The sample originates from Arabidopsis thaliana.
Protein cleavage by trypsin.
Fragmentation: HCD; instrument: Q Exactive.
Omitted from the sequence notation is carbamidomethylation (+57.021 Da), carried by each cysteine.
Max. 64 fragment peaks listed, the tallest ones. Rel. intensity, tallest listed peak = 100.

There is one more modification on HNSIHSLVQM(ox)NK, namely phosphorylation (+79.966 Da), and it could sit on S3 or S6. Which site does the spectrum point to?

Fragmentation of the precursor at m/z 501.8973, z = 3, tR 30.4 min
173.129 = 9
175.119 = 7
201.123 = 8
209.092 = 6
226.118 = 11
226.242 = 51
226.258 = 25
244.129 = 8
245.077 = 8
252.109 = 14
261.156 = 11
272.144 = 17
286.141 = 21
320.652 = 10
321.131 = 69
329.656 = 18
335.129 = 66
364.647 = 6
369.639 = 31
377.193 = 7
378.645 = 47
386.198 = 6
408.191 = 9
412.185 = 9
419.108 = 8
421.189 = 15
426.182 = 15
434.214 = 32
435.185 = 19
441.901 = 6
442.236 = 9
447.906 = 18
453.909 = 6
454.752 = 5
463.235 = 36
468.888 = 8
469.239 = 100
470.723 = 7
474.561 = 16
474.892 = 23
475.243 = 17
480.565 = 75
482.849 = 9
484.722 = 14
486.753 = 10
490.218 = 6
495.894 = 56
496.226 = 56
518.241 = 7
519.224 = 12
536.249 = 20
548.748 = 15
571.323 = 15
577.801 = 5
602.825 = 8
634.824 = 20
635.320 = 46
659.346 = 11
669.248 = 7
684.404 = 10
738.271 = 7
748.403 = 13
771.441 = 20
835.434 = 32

The site turns out to be S3: HNS(ph)IHSLVQM(ox)NK. The evidence from b5 2+ at 335.129, y8 2+ at 486.753 and y7 at 835.434 fits S3 and not S6.

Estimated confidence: confident
Assigned peaks:
- y2, 261.16
- y3, 408.19
- y4, 536.25
- y5, 635.32
- y6, 748.40
- y7, 835.43
- y8 2+, 486.75
- b2, 252.11
- b3, 419.11
- b5, 669.25
- b5 2+, 335.13
- b6 2+, 378.65
- b7 2+, 435.19
- b8 2+, 484.72
- b9 2+, 548.75
- y2-NH3, 244.13
- y4-H2O, 518.24
- y4-NH3, 519.22
- y5-CH4SO, 571.32
- y6-CH4SO, 684.40
- y7-CH4SO, 771.44
- y8-CH4SO 2+, 454.75
- y10-H3PO4 2+, 577.80
- y11-H3PO4 2+, 634.82
- b3-H3PO4, 321.13
- b4-H3PO4, 434.21
- b5-H3PO4 2+, 286.14
- b6-H2O, 738.27
- b6-H3PO4 2+, 329.66
- b6-H2O 2+, 369.64
- b7-H3PO4 2+, 386.20
- b7-H2O 2+, 426.18
- precursor-H3PO4 3+, 469.24
- precursor-CH4SO 3+, 480.57
- precursor-H2O 3+, 495.89
- precursor-NH3 3+, 496.23
- internal SL-CO, 173.13
- internal SL, 201.12